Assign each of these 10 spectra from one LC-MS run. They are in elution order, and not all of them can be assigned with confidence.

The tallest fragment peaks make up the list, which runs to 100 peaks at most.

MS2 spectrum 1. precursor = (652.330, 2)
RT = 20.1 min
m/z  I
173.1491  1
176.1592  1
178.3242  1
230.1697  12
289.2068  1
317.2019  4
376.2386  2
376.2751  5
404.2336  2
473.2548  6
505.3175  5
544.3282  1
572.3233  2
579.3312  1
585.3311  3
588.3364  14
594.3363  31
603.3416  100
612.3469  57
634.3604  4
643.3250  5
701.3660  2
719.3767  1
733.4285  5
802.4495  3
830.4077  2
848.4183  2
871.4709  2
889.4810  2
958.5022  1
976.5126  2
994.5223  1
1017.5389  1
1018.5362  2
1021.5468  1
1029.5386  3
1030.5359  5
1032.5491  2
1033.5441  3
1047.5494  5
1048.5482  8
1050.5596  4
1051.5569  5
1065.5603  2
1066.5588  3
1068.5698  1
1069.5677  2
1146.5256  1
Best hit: [TMT6plex]-SSS[Phospho]VEEK[TMT6plex]
ID confidence: 98%
Fragment assignments: 230.1697 (whole tag), 289.2068 (a(1)), 317.2019 (b(1)), 376.2386 (a(2)), 376.2751 (y(1)), 404.2336 (b(2)), 473.2548 (b(3)-H3PO4), 505.3175 (y(2)), 572.3233 (b(4)-H3PO4), 603.3416 (p-H3PO4++), 634.3604 (y(3)), 643.3250 (p-H2O++), 701.3660 (b(5)-H3PO4), 733.4285 (y(4)), 802.4495 (y(5)-H3PO4), 830.4077 (b(6)-H3PO4), 889.4810 (y(6)-H3PO4)

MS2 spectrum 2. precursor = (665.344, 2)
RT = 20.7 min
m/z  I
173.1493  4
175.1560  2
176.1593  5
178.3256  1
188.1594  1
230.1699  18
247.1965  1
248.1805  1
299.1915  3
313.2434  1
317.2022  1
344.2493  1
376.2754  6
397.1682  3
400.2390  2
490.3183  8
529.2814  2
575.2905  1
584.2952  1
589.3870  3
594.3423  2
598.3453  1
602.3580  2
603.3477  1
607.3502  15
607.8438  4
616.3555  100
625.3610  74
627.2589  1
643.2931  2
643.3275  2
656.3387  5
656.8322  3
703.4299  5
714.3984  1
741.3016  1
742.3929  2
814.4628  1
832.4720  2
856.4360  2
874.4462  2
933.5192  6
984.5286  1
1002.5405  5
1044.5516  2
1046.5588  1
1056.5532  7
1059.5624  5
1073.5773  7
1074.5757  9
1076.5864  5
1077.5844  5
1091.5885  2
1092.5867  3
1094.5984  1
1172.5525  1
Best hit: [TMT6plex]-S[Phospho]TENVNK[TMT6plex]
ID confidence: 98%
Fragment assignments: 230.1699 (whole tag), 376.2754 (y(1)), 397.1682 (b(1)), 400.2390 (b(2)-H3PO4), 490.3183 (y(2)), 529.2814 (b(3)-H3PO4), 589.3870 (y(3)), 616.3555 (p-H3PO4++), 627.2589 (b(3)), 643.3275 (b(4)-H3PO4), 656.3387 (p-H2O++), 656.8322 (p-NH3++), 703.4299 (y(4)), 741.3016 (b(4)), 742.3929 (b(5)-H3PO4), 814.4628 (y(5)-H2O), 832.4720 (y(5)), 856.4360 (b(6)-H3PO4), 933.5192 (y(6))

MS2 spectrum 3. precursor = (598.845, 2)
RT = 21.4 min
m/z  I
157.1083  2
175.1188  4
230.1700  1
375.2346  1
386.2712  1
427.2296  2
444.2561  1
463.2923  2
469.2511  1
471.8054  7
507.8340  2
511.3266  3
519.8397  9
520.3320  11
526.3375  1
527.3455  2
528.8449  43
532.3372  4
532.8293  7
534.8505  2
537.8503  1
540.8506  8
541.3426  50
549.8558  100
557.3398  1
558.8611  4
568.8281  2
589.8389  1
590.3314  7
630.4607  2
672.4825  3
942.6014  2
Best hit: [TMT6plex]-RRLS[Phospho]SLR
ID confidence: 95%
Next best: [TMT6plex]-RRLSS[Phospho]LR 5%
Positional isomers that this scan does not fully resolve.
Fragment assignments (top candidate): 157.1083 (y(1)-H2O), 175.1188 (y(1)), 230.1700 (whole tag), 375.2346 (y(3)), 386.2712 (b(1)), 444.2561 (y(4)-H3PO4), 549.8558 (p-H3PO4++), 557.3398 (y(5)-H3PO4), 589.8389 (p-H2O++), 590.3314 (p-NH3++)

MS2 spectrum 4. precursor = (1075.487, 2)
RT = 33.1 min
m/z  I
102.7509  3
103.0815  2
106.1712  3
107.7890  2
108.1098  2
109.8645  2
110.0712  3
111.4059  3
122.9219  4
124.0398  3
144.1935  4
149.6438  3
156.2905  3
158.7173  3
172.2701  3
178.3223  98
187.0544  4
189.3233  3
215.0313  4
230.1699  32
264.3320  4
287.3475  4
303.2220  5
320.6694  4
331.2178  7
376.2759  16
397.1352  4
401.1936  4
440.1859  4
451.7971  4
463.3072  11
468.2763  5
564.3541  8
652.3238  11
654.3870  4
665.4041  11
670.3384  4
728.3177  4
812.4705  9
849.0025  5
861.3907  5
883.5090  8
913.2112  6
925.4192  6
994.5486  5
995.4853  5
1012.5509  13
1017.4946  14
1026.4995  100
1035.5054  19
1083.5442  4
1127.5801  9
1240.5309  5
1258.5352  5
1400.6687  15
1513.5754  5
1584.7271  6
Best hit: [TMT6plex]-THSDAS[Phospho]DDEAFTTSK[TMT6plex]
ID confidence: 60%
Next best: [TMT6plex]-THS[Phospho]DASDDEAFTTSK[TMT6plex] 40%
Positional isomers that this scan does not fully resolve.
Fragment assignments (top candidate): 110.0712 (Imm-H), 230.1699 (whole tag), 303.2220 (a(1)), 331.2178 (b(1)), 376.2759 (y(1)), 463.3072 (y(2)), 468.2763 (b(2)), 564.3541 (y(3)), 652.3238 (b(4)-H2O), 665.4041 (y(4)), 670.3384 (b(4)), 812.4705 (y(5)), 861.3907 (y(14)-H3PO4++), 883.5090 (y(6)), 925.4192 (b(7)-H3PO4), 994.5486 (y(7)-H2O), 1012.5509 (y(7)), 1026.4995 (p-H3PO4++), 1127.5801 (y(8)), 1240.5309 (b(10)-H3PO4), 1584.7271 (y(13)-H3PO4)

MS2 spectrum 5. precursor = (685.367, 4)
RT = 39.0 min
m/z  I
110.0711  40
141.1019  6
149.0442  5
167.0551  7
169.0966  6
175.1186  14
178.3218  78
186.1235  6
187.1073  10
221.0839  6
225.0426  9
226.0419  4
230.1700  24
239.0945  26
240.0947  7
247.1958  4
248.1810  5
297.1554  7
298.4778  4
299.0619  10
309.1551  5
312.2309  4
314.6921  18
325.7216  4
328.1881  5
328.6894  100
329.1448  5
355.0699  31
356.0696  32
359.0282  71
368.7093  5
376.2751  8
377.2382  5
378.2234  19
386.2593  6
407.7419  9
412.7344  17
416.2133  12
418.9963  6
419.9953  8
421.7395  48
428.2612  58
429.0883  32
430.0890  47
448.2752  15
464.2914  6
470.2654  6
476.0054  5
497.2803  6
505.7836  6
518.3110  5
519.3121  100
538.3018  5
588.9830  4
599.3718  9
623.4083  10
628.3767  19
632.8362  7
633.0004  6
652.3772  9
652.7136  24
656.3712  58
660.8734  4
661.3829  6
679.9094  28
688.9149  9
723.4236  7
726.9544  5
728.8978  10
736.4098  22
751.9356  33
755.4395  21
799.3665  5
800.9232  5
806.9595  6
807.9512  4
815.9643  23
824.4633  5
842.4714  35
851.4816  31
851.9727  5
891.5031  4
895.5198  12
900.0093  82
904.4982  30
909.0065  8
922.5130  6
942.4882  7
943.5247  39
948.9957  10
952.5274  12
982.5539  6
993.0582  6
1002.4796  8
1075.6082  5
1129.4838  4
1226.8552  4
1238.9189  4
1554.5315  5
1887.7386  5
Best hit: [TMT6plex]-FAAHVSPAQGSPK[TMT6plex]PAPAAS[Phospho]PGVR
ID confidence: 99%
Fragment assignments: 110.0711 (Imm-H), 141.1019 (int(PA-CO)), 169.0966 (int(PA)), 175.1186 (y(1)), 187.1073 (int(VS)), 230.1700 (whole tag), 297.1554 (int(PAQ)), 328.6894 (b(4)++), 368.7093 (y(8)-H3PO4++), 377.2382 (b(1)), 378.2234 (b(5)++), 412.7344 (b(6)-H2O++), 421.7395 (b(6)++), 428.2612 (y(4)), 448.2752 (b(2)), 470.2654 (b(7)++), 497.2803 (y(5)-H3PO4), 505.7836 (b(8)++), 519.3121 (b(3)), 599.3718 (int(GSPK[TMT6plex])), 623.4083 (int(PK[TMT6plex]PA)), 628.3767 (a(4)), 632.8362 (b(11)-H2O++), 633.0004 (y(17)+++), 656.3712 (b(4)), 660.8734 (p-H3PO4++++), 679.9094 (y(12)-H3PO4++), 723.4236 (y(13)-H3PO4++), 728.8978 (y(12)++), 736.4098 (y(8)-H3PO4), 751.9356 (y(14)-H3PO4++), 755.4395 (b(5)), 800.9232 (y(14)++), 815.9643 (y(15)-H3PO4++), 824.4633 (b(6)-H2O), 842.4714 (b(6)), 851.4816 (y(16)-H3PO4++), 900.0093 (y(17)-H3PO4++), 904.4982 (y(10)-H3PO4), 909.0065 (b(14)-NH3++), 943.5247 (y(18)-H3PO4++), 948.9957 (y(17)++), 993.0582 (b(16)-NH3++), 1002.4796 (y(10))

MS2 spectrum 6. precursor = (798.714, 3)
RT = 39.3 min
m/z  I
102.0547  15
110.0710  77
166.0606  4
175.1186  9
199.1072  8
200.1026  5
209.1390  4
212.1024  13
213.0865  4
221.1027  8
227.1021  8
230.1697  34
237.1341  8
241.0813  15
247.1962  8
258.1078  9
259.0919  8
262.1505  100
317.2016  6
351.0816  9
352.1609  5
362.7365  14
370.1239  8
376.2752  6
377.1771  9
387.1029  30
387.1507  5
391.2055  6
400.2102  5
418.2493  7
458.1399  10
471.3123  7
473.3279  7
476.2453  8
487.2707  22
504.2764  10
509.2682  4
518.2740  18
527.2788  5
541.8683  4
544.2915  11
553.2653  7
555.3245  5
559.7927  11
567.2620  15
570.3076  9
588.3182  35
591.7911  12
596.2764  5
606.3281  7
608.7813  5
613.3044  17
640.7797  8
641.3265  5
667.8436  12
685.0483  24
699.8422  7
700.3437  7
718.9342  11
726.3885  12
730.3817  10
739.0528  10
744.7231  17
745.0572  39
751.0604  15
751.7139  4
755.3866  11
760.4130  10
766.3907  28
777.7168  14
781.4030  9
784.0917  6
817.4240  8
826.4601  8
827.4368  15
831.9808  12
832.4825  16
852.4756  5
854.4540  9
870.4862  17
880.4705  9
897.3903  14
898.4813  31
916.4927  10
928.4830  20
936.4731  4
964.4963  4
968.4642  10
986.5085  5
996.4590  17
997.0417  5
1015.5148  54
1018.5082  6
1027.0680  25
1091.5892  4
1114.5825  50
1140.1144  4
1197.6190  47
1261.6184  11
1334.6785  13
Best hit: [TMT6plex]-STS[Phospho]TPNVHM[Oxidation]VSTTLHVDSR
ID confidence: 60%
Next best: [TMT6plex]-STST[Phospho]PNVHM[Oxidation]VSTTLHVDSR 35%
Positional isomers that this scan does not fully resolve.
Fragment assignments (top candidate): 110.0710 (Imm-H), 175.1186 (y(1)), 199.1072 (int(TP)), 209.1390 (int(VH-CO)), 212.1024 (int(PN)), 230.1697 (whole tag), 237.1341 (int(VH)), 262.1505 (y(2)), 317.2016 (b(1)), 352.1609 (int(HVD)), 377.1771 (y(3)), 418.2493 (b(2)), 476.2453 (y(4)), 487.2707 (b(3)-H3PO4), 518.2740 (b(8)-H3PO4++), 567.2620 (b(8)++), 588.3182 (b(4)-H3PO4), 591.7911 (b(9)-H3PO4++), 596.2764 (y(5)-NH3), 613.3044 (y(5)), 640.7797 (b(9)++), 641.3265 (b(10)-H3PO4++), 667.8436 (y(12)-CH4SO++), 699.8422 (y(12)++), 700.3437 (y(12)++ M+1), 726.3885 (y(6)), 827.4368 (y(7)), 897.3903 (b(6)), 898.4813 (b(7)-H3PO4), 928.4830 (y(8)), 968.4642 (a(7)), 996.4590 (b(7)), 1015.5148 (y(9)), 1114.5825 (y(10)), 1197.6190 (y(11)-CH4SO), 1261.6184 (y(11)), 1334.6785 (y(12)-CH4SO)

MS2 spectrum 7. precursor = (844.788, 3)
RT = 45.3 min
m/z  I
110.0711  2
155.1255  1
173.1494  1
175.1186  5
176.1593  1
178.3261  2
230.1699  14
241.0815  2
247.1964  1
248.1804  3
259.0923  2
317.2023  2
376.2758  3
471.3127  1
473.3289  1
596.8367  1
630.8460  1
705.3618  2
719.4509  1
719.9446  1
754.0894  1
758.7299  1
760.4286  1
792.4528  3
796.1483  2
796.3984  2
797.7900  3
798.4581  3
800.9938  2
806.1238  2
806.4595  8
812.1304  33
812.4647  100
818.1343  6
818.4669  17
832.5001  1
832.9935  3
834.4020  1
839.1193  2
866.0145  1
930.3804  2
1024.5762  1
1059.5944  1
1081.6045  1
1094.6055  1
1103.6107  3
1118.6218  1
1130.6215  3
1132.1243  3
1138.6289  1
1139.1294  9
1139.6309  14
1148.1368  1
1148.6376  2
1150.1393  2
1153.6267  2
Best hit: [TMT6plex]-SATSEEK[TMT6plex]S[Phospho]LEEK[TMT6plex]ATVR
ID confidence: 85%
Next best: none of these 15%
Fragment assignments: 175.1186 (y(1)), 230.1699 (whole tag), 317.2023 (b(1)), 630.8460 (b(8)-H3PO4++), 705.3618 (b(5)), 800.9938 (y(10)-H3PO4++), 812.1304 (p-H3PO4+++), 834.4020 (b(6)), 839.1193 (p-NH3+++), 1059.5944 (y(15)-H3PO4++), 1130.6215 (b(15)-H3PO4++)

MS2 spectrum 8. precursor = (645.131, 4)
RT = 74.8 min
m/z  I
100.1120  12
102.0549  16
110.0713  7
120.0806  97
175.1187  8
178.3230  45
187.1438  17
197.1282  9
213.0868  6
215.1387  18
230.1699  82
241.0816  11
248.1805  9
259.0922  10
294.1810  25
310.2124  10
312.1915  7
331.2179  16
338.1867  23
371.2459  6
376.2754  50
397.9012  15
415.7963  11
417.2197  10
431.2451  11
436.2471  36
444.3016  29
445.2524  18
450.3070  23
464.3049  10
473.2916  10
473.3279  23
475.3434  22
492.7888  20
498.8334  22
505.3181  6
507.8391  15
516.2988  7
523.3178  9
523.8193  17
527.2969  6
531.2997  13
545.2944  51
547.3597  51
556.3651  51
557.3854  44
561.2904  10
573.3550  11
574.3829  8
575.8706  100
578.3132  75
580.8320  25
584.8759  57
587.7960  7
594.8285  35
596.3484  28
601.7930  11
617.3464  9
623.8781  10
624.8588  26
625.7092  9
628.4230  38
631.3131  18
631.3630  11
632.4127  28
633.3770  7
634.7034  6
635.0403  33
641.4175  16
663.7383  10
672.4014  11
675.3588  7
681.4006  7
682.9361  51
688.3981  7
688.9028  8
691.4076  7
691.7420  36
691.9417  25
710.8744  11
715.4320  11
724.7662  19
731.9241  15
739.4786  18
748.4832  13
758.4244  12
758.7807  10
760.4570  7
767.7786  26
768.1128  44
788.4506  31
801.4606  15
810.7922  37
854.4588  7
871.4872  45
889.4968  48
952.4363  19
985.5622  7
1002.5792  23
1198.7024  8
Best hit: [TMT6plex]-NSFPITIITLGPPS[Phospho]K[TMT6plex]PK[TMT6plex]
ID confidence: 99%
Fragment assignments: 120.0806 (Imm-F), 230.1699 (whole tag), 294.1810 (int(PIT-H2O)), 312.1915 (int(PIT)), 376.2754 (y(1)), 397.9012 (y(6)+++), 415.7963 (y(3)++), 431.2451 (b(2)), 450.3070 (y(4)-H3PO4++), 473.3279 (y(2)), 498.8334 (y(5)-H3PO4++), 547.3597 (y(6)-H3PO4++), 561.2904 (b(3)-NH3), 575.8706 (y(7)-H3PO4++), 578.3132 (b(3)), 596.3484 (y(6)++), 624.8588 (y(7)++), 632.4127 (y(8)-H3PO4++), 672.4014 (y(8)-H2O++), 675.3588 (b(4)), 681.4006 (y(8)++), 682.9361 (y(9)-H3PO4++), 731.9241 (y(9)++), 739.4786 (y(10)-H3PO4++), 760.4570 (a(5)), 788.4506 (b(5)), 871.4872 (b(6)-H2O), 889.4968 (b(6)), 985.5622 (b(7)-NH3), 1002.5792 (b(7)), 1198.7024 (b(9)-H2O)

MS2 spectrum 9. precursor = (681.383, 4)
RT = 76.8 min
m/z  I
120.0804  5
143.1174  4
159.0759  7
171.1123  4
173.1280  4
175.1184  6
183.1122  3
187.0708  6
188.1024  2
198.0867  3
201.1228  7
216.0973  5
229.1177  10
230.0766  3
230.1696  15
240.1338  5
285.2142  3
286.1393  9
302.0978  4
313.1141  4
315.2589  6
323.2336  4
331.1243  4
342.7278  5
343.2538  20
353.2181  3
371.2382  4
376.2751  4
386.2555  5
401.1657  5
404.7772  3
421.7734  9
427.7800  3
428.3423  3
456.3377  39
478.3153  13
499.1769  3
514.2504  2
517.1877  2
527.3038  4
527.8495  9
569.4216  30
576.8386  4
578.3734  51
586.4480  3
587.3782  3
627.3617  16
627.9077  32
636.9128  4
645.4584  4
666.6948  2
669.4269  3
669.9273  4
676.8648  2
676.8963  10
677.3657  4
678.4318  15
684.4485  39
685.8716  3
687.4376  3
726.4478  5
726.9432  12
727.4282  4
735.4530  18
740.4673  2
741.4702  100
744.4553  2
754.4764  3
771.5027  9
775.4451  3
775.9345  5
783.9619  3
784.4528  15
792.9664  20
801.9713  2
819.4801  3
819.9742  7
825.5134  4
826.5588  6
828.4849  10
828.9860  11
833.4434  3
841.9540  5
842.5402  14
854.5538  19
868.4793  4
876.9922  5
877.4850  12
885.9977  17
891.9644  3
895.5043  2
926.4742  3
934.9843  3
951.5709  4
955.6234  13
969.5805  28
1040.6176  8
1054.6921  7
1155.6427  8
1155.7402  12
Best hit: [TMT6plex]-IILDGLDADNTVTVIAGS[Phospho]K[TMT6plex]LR
ID confidence: 99%
Fragment assignments: 143.1174 (int(GL-CO)), 159.0759 (int(DA-CO)), 171.1123 (int(GL)), 173.1280 (int(TV-CO)), 175.1184 (y(1)), 183.1122 (int(TV-H2O)), 187.0708 (int(DA)), 188.1024 (int(NT-CO)), 198.0867 (int(NT-H2O)), 201.1228 (int(TV)), 216.0973 (int(NT)), 229.1177 (int(LD)), 230.0766 (int(DN)), 230.1696 (whole tag), 286.1393 (int(LDG)), 302.0978 (int(DAD)), 313.1141 (int(DNT-H2O)), 315.2589 (a(1)), 323.2336 (y(3)++), 331.1243 (int(DNT)), 343.2538 (b(1)), 386.2555 (y(5)-H3PO4++), 401.1657 (int(DGLD)), 421.7734 (y(6)-H3PO4++), 428.3423 (a(2)), 456.3377 (b(2)), 478.3153 (y(7)-H3PO4++), 527.3038 (y(7)++), 527.8495 (y(8)-H3PO4++), 569.4216 (b(3)), 576.8386 (y(8)++), 578.3734 (y(9)-H3PO4++), 627.3617 (y(9)++), 627.9077 (y(10)-H3PO4++), 645.4584 (y(3)), 676.8963 (y(10)++), 678.4318 (y(11)-H3PO4++), 684.4485 (b(4)), 735.4530 (y(12)-H3PO4++), 741.4702 (b(5)), 771.5027 (y(5)-H3PO4), 775.9345 (y(12)-NH3++), 792.9664 (y(13)-H3PO4++), 826.5588 (a(6)), 828.4849 (y(14)-H3PO4++), 828.9860 (y(14)-H3PO4++ M+1), 833.4434 (y(13)-NH3++), 841.9540 (y(13)++), 842.5402 (y(6)-H3PO4), 854.5538 (b(6)), 885.9977 (y(15)-H3PO4++), 926.4742 (y(15)-NH3++), 934.9843 (y(15)++), 951.5709 (b(7)-H2O), 955.6234 (y(7)-H3PO4), 969.5805 (b(7)), 1040.6176 (b(8)), 1054.6921 (y(8)-H3PO4), 1155.6427 (b(9)), 1155.7402 (y(9)-H3PO4)

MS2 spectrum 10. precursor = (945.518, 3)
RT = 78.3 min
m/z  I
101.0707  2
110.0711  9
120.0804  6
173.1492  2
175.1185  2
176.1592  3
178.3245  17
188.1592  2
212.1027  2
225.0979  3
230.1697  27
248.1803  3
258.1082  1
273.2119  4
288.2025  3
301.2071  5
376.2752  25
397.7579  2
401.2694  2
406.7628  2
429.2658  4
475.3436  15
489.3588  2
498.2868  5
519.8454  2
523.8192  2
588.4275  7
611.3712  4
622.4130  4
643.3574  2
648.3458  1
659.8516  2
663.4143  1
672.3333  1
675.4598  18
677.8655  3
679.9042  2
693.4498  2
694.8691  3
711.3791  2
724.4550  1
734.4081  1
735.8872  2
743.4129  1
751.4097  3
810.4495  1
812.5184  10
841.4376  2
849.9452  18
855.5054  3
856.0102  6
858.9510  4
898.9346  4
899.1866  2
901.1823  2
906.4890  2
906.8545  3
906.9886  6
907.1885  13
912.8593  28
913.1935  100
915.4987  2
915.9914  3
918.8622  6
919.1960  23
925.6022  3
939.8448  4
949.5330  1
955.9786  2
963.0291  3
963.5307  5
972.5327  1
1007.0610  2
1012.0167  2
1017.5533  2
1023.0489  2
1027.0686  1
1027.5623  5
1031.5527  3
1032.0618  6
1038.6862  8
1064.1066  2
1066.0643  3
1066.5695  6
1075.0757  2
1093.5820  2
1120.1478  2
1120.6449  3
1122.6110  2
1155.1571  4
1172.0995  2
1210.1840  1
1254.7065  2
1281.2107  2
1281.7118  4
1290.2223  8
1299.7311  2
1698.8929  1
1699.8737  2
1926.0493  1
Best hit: [TMT6plex]-AQS[Phospho]LLSTDREASIDILHSIVK[TMT6plex]
ID confidence: 99%
Fragment assignments: 101.0707 (Imm-Q), 110.0711 (Imm-H), 230.1697 (whole tag), 273.2119 (a(1)), 301.2071 (b(1)), 376.2752 (y(1)), 397.7579 (y(5)-H2O++), 401.2694 (a(2)), 406.7628 (y(5)++), 429.2658 (b(2)), 475.3436 (y(2)), 498.2868 (b(3)-H3PO4), 519.8454 (y(7)++), 588.4275 (y(3)), 611.3712 (b(4)-H3PO4), 675.4598 (y(4)), 724.4550 (b(5)-H3PO4), 735.8872 (b(12)-H3PO4++), 812.5184 (y(5)), 849.9452 (b(14)-H3PO4++), 855.5054 (y(13)++), 856.0102 (y(13)++ M+1), 898.9346 (b(14)++), 906.4890 (b(15)-H3PO4++), 912.8593 (p-H3PO4+++), 925.6022 (y(6)), 939.8448 (p-NH3+++), 963.0291 (b(16)-H3PO4++), 963.5307 (b(16)-H3PO4++ M+1), 1007.0610 (y(16)++), 1012.0167 (b(16)++), 1027.5623 (b(8)-H3PO4), 1031.5527 (b(17)-H3PO4++), 1032.0618 (b(17)-H3PO4++ M+1), 1038.6862 (y(7)), 1075.0757 (b(18)-H3PO4++), 1120.1478 (y(18)++), 1120.6449 (y(18)++ M+1), 1172.0995 (b(19)-NH3++), 1698.8929 (b(14)-H3PO4)

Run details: Taxon: Mus musculus. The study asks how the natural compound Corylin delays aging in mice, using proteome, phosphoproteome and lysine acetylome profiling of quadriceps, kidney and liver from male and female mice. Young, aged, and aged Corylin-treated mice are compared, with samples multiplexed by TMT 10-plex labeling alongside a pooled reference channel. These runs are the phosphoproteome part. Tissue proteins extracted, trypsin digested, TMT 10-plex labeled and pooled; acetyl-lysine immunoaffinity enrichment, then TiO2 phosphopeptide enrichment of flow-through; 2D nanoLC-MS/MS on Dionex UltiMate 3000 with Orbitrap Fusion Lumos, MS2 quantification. Sample conditions: strain: C57BL/6J; material: quadriceps muscle; extract: TiO2 phosphopeptide enrichment (acetyl-lysine flow-through); sex: female; mixed groups: young, aged, aged + Corylin, pooled reference. The digesting enzyme was trypsin. Data were collected on Orbitrap Fusion Lumos.